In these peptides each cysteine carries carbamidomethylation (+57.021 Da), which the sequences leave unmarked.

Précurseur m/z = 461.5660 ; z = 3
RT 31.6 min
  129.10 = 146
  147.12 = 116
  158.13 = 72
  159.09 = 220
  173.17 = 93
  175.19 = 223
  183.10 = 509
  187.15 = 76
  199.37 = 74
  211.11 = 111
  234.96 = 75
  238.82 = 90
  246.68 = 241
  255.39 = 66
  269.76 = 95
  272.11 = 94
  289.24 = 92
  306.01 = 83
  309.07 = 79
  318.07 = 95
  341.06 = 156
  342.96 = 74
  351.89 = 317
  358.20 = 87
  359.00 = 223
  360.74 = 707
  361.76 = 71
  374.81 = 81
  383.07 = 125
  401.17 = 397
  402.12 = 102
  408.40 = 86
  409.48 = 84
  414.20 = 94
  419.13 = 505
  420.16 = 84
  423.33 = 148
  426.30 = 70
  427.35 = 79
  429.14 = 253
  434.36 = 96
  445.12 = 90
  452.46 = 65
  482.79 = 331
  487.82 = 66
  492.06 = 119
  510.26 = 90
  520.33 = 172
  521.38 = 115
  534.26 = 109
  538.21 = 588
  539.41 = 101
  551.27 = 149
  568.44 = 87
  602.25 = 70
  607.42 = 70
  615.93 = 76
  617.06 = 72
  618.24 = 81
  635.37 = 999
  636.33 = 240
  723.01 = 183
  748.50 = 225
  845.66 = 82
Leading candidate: EDRHPITDIMR
Confidence in the match: near certain, 99%
Modified residues: none | Calculated mass: 1381.6772 Da | Matched intensity: 42% | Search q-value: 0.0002 | Neutral mass: 1381.676 Da | Order taken from the database: E1-R3, P5-T7, I9-M10
Identified fragments:
158.13,y1-NH3
175.19,y1
269.76,b4++
289.24,y2-NH3
318.07,y5++ or b5++
374.81,y6++ or b6++
401.17,b3
402.12,b3 isotope
419.13,y3
420.16,y3 isotope
423.33,y7++
482.79,b8++
492.06,y8++
520.33,b4-H2O
534.26,y4
538.21,b4
635.37,y5 or b5
748.50,y6 or b6
845.66,y7

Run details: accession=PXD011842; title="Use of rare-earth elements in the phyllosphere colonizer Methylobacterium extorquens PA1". The analysed material came from Methylorubrum extorquens PA1. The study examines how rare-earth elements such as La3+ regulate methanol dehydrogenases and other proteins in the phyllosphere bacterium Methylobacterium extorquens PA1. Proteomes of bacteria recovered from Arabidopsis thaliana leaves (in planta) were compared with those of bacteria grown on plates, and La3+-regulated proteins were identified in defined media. The sample: strain: PA1; material: bacterial cells. Peptides were produced with trypsin as the protease. Fragmentation: HCD; instrument: Orbitrap Fusion. The fragment scans are low resolution (about ±0.5 m/z).